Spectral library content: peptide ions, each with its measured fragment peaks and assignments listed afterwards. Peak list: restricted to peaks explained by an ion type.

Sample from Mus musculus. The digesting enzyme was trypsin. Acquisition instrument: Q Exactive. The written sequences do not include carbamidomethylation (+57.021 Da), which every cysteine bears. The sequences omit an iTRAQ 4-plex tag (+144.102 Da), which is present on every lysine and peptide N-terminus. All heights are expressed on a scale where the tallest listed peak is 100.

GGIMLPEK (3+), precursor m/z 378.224
102.06(1)(Imm-E) 104.05(7)(Imm-M) 145.11(12)(intact tag) 174.13(1)(a1) 199.11(7)(int(PE-CO))
202.13(4)(b1) 227.10(2)(int(PE)) 231.16(5)(a2) 259.15(35)(b2) 274.19(4)(y1-NH3)
291.21(73)(y1) 344.24(74)(a3) 372.24(100)(b3) 402.25(21)(y2-H2O) 420.26(35)(y2)
475.28(9)(a4) 503.28(21)(b4) 517.31(26)(y3)
How sure: 0.90